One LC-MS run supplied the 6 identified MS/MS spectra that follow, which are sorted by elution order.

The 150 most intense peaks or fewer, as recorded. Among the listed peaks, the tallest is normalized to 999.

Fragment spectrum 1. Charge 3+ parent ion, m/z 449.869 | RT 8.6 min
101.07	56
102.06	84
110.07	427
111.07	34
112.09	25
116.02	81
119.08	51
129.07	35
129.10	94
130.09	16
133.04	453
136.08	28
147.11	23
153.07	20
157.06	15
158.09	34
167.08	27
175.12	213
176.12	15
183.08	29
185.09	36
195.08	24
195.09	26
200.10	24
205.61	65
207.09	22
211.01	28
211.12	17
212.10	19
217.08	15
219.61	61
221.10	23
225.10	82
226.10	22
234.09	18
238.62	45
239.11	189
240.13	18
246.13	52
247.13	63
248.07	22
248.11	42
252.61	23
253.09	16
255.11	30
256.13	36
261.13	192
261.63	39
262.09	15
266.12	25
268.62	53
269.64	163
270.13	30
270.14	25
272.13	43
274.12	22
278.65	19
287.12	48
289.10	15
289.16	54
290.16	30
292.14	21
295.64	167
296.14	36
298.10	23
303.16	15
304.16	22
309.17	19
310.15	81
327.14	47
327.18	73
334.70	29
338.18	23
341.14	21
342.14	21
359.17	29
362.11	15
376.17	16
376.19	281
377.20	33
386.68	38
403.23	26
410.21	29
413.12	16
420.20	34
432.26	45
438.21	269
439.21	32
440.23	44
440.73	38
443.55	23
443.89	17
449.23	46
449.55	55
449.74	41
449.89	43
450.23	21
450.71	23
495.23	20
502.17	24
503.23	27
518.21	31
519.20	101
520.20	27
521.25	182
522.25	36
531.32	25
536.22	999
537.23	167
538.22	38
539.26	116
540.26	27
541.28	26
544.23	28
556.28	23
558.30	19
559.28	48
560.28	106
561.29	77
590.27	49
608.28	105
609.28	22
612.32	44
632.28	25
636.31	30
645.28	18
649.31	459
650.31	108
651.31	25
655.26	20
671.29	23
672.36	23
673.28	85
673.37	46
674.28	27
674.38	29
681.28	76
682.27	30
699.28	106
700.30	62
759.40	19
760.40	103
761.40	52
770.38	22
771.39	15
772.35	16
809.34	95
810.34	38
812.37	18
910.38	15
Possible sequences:
- HTAQTC(cam)IC(cam)SNR 99%
Assigned peaks: 175.12: y1 +R, 289.16: y2 +N, 376.19: y3 +S, 536.22: y4 +C(cam), 268.62: y4++, 649.31: y5 +I, 809.34: y6 +C(cam), 910.38: y7 +T, 239.11: b2 +HT, 310.15: b3 +A, 438.21: b4 +Q, 219.61: b4++, 539.26: b5 +T, 270.13: b5++, 699.28: b6 +C(cam), 812.37: b7 +I, 158.09: y1-NH3, 272.13: y2-NH3, 359.17: y3-NH3, 518.21: y4-H2O, 519.20: y4-NH3, 632.28: y5-NH3, 221.10: b2-H2O, 292.14: b3-H2O, 420.20: b4-H2O, 521.25: b5-H2O, 261.13: b5-H2O++, 681.28: b6-H2O, 341.14: b6-H2O++, 211.12: a2, 410.21: a4, 671.29: a6, 200.10: int(AQ), 234.09: int(TC(cam)-CO), 246.13: int(C(cam)I-CO), 248.07: int(C(cam)S), 262.09: int(TC(cam)), 274.12: int(C(cam)I), 362.11: int(C(cam)SN), 101.07: Imm-Q, 110.07: Imm-H, 112.09: Imm-R-NH3, 133.04: Imm-C(cam), 111.07: Imm-H M+1, 176.12: y1 M+1, 261.63: b5-H2O++ M+1, 377.20: y3 M+1, 439.21: b4 M+1, 520.20: y4-NH3 M+1, 522.25: b5-H2O M+1, 537.23: y4 M+1, 540.26: b5 M+1, 650.31: y5 M+1, 651.31: y5 M+2, 810.34: y6 M+1

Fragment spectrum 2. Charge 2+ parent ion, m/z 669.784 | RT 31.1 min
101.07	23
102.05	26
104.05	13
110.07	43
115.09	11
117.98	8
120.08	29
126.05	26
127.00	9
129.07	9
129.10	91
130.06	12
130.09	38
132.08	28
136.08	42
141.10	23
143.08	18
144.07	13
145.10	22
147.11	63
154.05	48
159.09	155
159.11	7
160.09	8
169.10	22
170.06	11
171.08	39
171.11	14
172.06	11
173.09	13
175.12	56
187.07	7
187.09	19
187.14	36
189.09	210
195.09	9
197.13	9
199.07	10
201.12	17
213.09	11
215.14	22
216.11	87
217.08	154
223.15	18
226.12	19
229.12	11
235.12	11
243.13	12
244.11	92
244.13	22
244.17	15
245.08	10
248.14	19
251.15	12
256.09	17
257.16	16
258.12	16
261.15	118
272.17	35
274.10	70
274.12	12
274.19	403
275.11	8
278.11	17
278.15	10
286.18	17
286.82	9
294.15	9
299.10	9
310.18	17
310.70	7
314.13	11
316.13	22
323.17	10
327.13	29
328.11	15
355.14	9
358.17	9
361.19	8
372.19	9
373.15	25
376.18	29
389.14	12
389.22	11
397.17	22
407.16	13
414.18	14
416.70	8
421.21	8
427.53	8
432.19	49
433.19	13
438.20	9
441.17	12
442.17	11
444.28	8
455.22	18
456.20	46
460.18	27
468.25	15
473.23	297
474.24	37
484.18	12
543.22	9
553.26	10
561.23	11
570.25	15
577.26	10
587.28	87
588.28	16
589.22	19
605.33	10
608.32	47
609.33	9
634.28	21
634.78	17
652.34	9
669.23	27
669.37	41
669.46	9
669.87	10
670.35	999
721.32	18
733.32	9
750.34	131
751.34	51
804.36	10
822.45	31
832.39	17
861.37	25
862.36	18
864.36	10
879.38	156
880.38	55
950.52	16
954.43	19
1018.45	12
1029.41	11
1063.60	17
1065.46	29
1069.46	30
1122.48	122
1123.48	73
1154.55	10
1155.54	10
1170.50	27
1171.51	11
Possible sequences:
- SEGWEYNPDNK 99%
Assigned peaks: 147.11: y1 +K, 261.15: y2 +N, 376.18: y3 +D, 473.23: y4 +P, 587.28: y5 +N, 750.34: y6 +Y, 879.38: y7 +E, 1065.46: y8 +W, 1122.48: y9 +G, 217.08: b2 +SE, 274.10: b3 +G, 460.18: b4 +W, 589.22: b5 +E, 129.10: y1-H2O, 130.09: y1-NH3, 244.13: y2-NH3, 358.17: y3-H2O, 455.22: y4-H2O, 456.20: y4-NH3, 570.25: y5-NH3, 733.32: y6-NH3, 861.37: y7-H2O, 199.07: b2-H2O, 256.09: b3-H2O, 189.09: a2, 432.19: a4, 561.23: a5, 187.07: int(EG), 213.09: int(PD), 216.11: int(GW-CO), 244.11: int(GW), 278.11: int(YN), 316.13: int(WE), 327.13: int(NPD), 355.14: int(EGW-H2O), 373.15: int(EGW), 389.14: int(EYN-H2O), 407.16: int(EYN), 441.17: int(NPDN), 102.05: Imm-E, 136.08: Imm-Y, 159.09: Imm-W, 160.09: Imm-W M+1, 275.11: b3 M+1, 433.19: a4 M+1, 474.24: y4 M+1, 588.28: y5 M+1, 751.34: y6 M+1, 880.38: y7 M+1, 1123.48: y9 M+1

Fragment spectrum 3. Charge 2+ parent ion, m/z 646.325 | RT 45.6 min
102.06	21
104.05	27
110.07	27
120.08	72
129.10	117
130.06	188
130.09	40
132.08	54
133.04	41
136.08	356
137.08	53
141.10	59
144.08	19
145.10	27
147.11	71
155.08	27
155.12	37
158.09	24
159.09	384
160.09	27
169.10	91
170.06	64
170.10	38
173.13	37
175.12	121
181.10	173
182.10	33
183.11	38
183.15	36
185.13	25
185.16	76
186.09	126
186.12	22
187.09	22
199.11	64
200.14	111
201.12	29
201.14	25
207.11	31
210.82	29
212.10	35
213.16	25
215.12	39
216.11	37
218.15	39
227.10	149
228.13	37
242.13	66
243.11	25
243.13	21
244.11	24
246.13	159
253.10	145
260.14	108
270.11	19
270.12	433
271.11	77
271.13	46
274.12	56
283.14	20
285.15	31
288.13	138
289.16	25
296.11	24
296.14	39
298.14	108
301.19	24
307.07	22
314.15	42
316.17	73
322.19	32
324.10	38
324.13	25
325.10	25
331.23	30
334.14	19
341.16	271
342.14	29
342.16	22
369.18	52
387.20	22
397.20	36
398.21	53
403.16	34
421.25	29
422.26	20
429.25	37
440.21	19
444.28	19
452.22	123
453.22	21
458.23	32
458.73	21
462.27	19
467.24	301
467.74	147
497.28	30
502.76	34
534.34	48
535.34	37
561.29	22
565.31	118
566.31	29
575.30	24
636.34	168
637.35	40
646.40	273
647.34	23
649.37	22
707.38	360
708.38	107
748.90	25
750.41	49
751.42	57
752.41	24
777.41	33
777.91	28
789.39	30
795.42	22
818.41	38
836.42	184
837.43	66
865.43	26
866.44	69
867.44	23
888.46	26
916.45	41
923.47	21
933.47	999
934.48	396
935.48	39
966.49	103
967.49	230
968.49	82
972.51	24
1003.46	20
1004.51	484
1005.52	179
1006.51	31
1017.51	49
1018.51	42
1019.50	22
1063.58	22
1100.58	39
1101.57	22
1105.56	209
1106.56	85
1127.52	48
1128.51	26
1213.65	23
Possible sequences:
- WTAPEAALYNR 99%
Assigned peaks: 175.12: y1 +R, 289.16: y2 +N, 452.22: y3 +Y, 565.31: y4 +L, 636.34: y5 +A, 707.38: y6 +A, 836.42: y7 +E, 933.47: y8 +P, 467.24: y8++, 1004.51: y9 +A, 502.76: y9++, 1105.56: y10 +T, 288.13: b2 +WT, 158.09: y1-NH3, 818.41: y7-H2O, 916.45: y8-NH3, 458.23: y8-H2O++, 270.12: b2-H2O, 341.16: b3-H2O, 260.14: a2, 141.10: int(AP-CO), 169.10: int(AP), 185.13: int(AL), 199.11: int(PE-CO), 227.10: int(PE), 298.14: int(APE), 369.18: int(APEA), 102.06: Imm-E, 136.08: Imm-Y, 159.09: Imm-W, 137.08: Imm-Y M+1, 160.09: Imm-W M+1, 271.13: b2-H2O M+1, 342.16: b3-H2O M+1, 453.22: y3 M+1, 458.73: y8-H2O++ M+1, 467.74: y8++ M+1, 566.31: y4 M+1, 637.35: y5 M+1, 708.38: y6 M+1, 837.43: y7 M+1, 934.48: y8 M+1, 935.48: y8 M+2, 1005.52: y9 M+1, 1106.56: y10 M+1

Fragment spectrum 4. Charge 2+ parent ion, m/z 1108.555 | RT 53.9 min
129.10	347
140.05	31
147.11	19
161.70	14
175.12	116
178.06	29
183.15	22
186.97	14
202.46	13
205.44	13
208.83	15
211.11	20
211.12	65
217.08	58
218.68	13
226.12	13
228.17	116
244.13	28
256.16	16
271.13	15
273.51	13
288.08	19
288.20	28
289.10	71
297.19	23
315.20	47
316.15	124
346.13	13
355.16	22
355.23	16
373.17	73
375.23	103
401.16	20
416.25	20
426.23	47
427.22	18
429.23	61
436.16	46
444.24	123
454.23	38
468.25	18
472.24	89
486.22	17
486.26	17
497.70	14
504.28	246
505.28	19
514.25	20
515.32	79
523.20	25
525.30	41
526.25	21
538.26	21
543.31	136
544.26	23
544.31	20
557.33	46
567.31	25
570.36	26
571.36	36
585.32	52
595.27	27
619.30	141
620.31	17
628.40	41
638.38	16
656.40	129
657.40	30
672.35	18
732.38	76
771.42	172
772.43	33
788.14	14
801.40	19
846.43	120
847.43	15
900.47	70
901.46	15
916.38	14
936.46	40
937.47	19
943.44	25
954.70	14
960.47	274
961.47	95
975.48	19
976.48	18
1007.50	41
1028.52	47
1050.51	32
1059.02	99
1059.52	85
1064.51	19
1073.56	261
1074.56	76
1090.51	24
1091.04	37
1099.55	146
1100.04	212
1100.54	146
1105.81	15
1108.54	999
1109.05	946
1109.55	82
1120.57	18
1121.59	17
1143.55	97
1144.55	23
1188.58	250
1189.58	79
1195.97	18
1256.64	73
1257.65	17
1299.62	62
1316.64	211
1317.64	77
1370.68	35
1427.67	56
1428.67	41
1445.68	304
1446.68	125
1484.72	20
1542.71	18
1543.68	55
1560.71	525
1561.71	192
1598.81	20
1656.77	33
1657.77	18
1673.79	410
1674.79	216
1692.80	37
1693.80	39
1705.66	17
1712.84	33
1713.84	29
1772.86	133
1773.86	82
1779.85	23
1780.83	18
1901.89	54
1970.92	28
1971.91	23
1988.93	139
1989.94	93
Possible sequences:
- VKSEVLDEQDINNLDESLR 99%
Assigned peaks: 175.12: y1 +R, 288.20: y2 +L, 375.23: y3 +S, 504.28: y4 +E, 619.30: y5 +D, 732.38: y6 +L, 846.43: y7 +N, 960.47: y8 +N, 1073.56: y9 +I, 1188.58: y10 +D, 1316.64: y11 +Q, 1445.68: y12 +E, 1560.71: y13 +D, 1673.79: y14 +L, 1772.86: y15 +V, 1901.89: y16 +E, 1988.93: y17 +S, 1059.02: y18++ +K, 228.17: b2 +VK, 315.20: b3 +S, 444.24: b4 +E, 543.31: b5 +V, 656.40: b6 +L, 771.42: b7 +D, 900.47: b8 +E, 1028.52: b9 +Q, 1143.55: b10 +D, 1256.64: b11 +I, 1370.68: b12 +N, 1484.72: b13 +N, 1712.84: b15 +LD, 943.44: y8-NH3, 1299.62: y11-NH3, 1427.67: y12-H2O, 1542.71: y13-H2O, 1543.68: y13-NH3, 1656.77: y14-NH3, 1970.92: y17-H2O, 1050.51: y18-NH3++, 297.19: b3-H2O, 426.23: b4-H2O, 427.22: b4-NH3, 525.30: b5-H2O, 638.38: b6-H2O, 416.25: a4, 515.32: a5, 628.40: a6, 1099.55: p-H2O++, 217.08: int(SE), 316.15: int(SEV), 429.23: int(SEVL), 486.22: int(LDEQ), 505.28: y4 M+1, 544.31: b5 M+1, 620.31: y5 M+1, 657.40: b6 M+1, 772.43: b7 M+1, 847.43: y7 M+1, 961.47: y8 M+1, 1059.52: y18++ M+1, 1074.56: y9 M+1, 1100.04: p-H2O++ M+1, 1100.54: p-H2O++ M+2, 1144.55: b10 M+1, 1189.58: y10 M+1, 1257.65: b11 M+1, 1317.64: y11 M+1, 1428.67: y12-H2O M+1, 1446.68: y12 M+1, 1561.71: y13 M+1, 1657.77: y14-NH3 M+1, 1674.79: y14 M+1, 1713.84: b15 M+1, 1773.86: y15 M+1, 1971.91: y17-H2O M+1, 1989.94: y17 M+1

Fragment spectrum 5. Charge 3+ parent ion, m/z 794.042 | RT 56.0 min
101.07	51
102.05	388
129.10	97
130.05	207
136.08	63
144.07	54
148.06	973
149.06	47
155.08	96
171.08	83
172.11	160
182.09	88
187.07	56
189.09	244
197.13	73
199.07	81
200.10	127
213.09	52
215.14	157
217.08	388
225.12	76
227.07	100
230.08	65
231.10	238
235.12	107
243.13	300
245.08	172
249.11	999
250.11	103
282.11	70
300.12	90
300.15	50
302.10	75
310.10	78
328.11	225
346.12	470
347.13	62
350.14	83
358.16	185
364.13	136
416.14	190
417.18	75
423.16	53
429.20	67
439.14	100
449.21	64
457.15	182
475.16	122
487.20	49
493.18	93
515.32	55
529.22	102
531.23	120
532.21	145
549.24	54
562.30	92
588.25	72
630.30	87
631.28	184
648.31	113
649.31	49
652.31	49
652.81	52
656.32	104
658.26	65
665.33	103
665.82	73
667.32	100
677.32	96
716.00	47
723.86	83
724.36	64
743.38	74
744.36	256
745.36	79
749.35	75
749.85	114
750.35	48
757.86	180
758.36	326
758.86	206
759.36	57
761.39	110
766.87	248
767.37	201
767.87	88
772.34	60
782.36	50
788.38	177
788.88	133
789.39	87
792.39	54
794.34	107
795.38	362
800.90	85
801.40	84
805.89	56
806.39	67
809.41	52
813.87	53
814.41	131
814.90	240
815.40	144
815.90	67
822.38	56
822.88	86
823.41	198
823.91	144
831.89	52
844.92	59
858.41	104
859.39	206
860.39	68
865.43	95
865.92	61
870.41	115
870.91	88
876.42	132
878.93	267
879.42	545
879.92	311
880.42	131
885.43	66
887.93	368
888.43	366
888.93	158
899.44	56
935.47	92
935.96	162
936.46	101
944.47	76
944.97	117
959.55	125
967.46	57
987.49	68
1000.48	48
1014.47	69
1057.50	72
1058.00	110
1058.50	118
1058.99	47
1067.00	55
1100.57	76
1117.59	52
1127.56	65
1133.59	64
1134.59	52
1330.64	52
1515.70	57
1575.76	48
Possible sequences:
- QAPHDVIDKINDGEIEIEDTE 99%
Assigned peaks: 148.06: y1 +E, 249.11: y2 +T, 364.13: y3 +D, 493.18: y4 +E, 200.10: b2 +QA, 549.24: b5 +PHD, 648.31: b6 +V, 761.39: b7 +I, 876.42: b8 +D, 1117.59: b10 +KI, 766.87: b14++, 823.41: b15++ +I, 887.93: b16++ +E, 944.47: b17++ +I, 130.05: y1-H2O, 231.10: y2-H2O, 346.12: y3-H2O, 475.16: y4-H2O, 588.25: y5-H2O, 182.09: b2-H2O, 417.18: b4-NH3, 531.23: b5-H2O, 532.21: b5-NH3, 630.30: b6-H2O, 631.28: b6-NH3, 743.38: b7-H2O, 744.36: b7-NH3, 858.41: b8-H2O, 859.39: b8-NH3, 987.49: b9-NH3, 1100.57: b10-NH3, 665.33: b12-NH3++, 1515.70: b14-NH3, 757.86: b14-H2O++, 758.36: b14-NH3++, 814.41: b15-H2O++, 814.90: b15-NH3++, 878.93: b16-H2O++, 879.42: b16-NH3++, 935.47: b17-H2O++, 935.96: b17-NH3++, 1057.50: b19-H2O++, 1058.00: b19-NH3++, 101.07: a1, 172.11: a2, 187.07: int(GE), 189.09: int(DT-CO), 199.07: int(DT-H2O), 215.14: int(EI-CO), 217.08: int(DT), 225.12: int(EI-H2O), 227.07: int(ED-H2O), 230.08: int(ND), 235.12: int(PH), 243.13: int(EI), 245.08: int(ED), 300.15: int(GEI), 302.10: int(DGE), 350.14: int(PHD), 358.16: int(IED), 416.14: int(NDGE), 429.20: int(GEIE), 449.21: int(PHDV), 487.20: int(EIED), 562.30: int(PHDVI), 677.32: int(PHDVID), 102.05: Imm-E, 149.06: y1 M+1, 250.11: y2 M+1, 347.13: y3-H2O M+1, 649.31: b6 M+1, 665.82: b12-NH3++ M+1, 745.36: b7-NH3 M+1, 758.86: b14-NH3++ M+1, 759.36: b14-NH3++ M+2, 767.37: b14++ M+1, 767.87: b14++ M+2, 815.40: b15-NH3++ M+1, 815.90: b15-NH3++ M+2, 823.91: b15++ M+1, 860.39: b8-NH3 M+1, 879.92: b16-NH3++ M+1, 880.42: b16-NH3++ M+2, 888.43: b16++ M+1, 888.93: b16++ M+2, 936.46: b17-NH3++ M+1, 944.97: b17++ M+1, 1058.50: b19-NH3++ M+1, 1058.99: b19-NH3++ M+2

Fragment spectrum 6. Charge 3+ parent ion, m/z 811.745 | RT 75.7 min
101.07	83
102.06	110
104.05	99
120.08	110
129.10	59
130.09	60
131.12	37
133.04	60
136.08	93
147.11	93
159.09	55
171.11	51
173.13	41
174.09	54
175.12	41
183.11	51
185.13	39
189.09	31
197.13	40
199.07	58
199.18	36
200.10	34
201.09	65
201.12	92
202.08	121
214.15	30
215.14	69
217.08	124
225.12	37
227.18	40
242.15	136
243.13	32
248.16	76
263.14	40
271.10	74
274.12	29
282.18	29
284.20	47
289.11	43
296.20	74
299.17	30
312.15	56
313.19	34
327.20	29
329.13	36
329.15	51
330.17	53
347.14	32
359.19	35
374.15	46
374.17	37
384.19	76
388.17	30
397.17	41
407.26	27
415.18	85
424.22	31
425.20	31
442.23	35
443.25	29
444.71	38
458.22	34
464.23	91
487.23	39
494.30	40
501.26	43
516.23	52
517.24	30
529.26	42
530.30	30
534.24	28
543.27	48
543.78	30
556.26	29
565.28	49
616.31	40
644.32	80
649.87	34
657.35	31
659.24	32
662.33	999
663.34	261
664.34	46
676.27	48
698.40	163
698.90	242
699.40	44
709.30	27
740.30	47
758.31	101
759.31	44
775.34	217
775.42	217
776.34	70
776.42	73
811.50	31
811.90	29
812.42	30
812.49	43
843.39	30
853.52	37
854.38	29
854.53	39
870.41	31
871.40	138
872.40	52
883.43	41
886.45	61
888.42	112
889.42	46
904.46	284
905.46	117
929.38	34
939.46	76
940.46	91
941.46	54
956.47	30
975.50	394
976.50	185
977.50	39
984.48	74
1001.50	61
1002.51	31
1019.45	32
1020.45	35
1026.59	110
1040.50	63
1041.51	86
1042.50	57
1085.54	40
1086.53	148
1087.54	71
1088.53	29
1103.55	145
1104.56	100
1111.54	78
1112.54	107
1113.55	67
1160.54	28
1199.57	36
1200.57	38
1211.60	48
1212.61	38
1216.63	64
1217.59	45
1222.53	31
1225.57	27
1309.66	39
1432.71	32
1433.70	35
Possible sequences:
- NSSLC(cam)NVLLSELQAEIPTSETK 99%
Assigned peaks: 147.11: y1 +K, 248.16: y2 +T, 464.23: y4 +SE, 565.28: y5 +T, 662.33: y6 +P, 775.42: y7 +I, 904.46: y8 +E, 975.50: y9 +A, 1103.55: y10 +Q, 1216.63: y11 +L, 1432.71: y13 +SE, 202.08: b2 +NS, 289.11: b3 +S, 676.27: b6 +LC(cam)N, 775.34: b7 +V, 888.42: b8 +L, 1001.50: b9 +L, 1217.59: b11 +SE, 129.10: y1-H2O, 130.09: y1-NH3, 359.19: y3-H2O, 644.32: y6-H2O, 886.45: y8-H2O, 1085.54: y10-H2O, 1086.53: y10-NH3, 543.27: y10-H2O++, 271.10: b3-H2O, 384.19: b4-H2O, 659.24: b6-NH3, 758.31: b7-NH3, 870.41: b8-H2O, 871.40: b8-NH3, 984.48: b9-NH3, 1199.57: b11-H2O, 174.09: a2, 173.13: int(SL-CO), 183.11: int(SL-H2O), 189.09: int(TS), 199.07: int(SE-H2O), 199.18: int(LL-CO), 200.10: int(QA), 201.09: int(AE), 201.12: int(SL), 214.15: int(LQ-CO), 215.14: int(EL-CO), 217.08: int(SE), 225.12: int(EL-H2O), 227.18: int(LL), 242.15: int(LQ), 243.13: int(EL), 274.12: int(LC(cam)), 312.15: int(LSE-H2O), 313.19: int(LQA), 327.20: int(NVL), 329.15: int(QAE), 330.17: int(LSE), 374.15: int(C(cam)NV), 415.18: int(PTSE), 442.23: int(ELQA), 443.25: int(LLSE), 458.22: int(SELQ), 487.23: int(LC(cam)NV), 516.23: int(PTSET), 101.07: Imm-Q, 102.06: Imm-E, 133.04: Imm-C(cam), 543.78: y10-H2O++ M+1, 663.34: y6 M+1, 664.34: y6 M+2, 759.31: b7-NH3 M+1, 776.34: b7 M+1, 776.42: y7 M+1, 872.40: b8-NH3 M+1, 889.42: b8 M+1, 905.46: y8 M+1, 976.50: y9 M+1, 977.50: y9 M+2, 1002.51: b9 M+1, 1087.54: y10-NH3 M+1, 1088.53: y10-NH3 M+2, 1104.56: y10 M+1, 1200.57: b11-H2O M+1
Further peaks fit a co-eluting peptide: VSC(cam)LGVTEDGMAVATGSWDSFLK (3+, m/z 810.72): 347.14: b3, 407.26: y3, 494.30: y4, 517.24: b5, 616.31: b6, 939.46: y8, 1040.50: y9, 1111.54: y10

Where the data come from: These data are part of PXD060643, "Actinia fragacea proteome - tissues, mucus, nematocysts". Biological source: Actinia fragacea. Conditions of this sample: material: nematocysts; extract: SDT buffer protein extract, trypsin digest. Protease: trypsin. The data come from Q Exactive HF.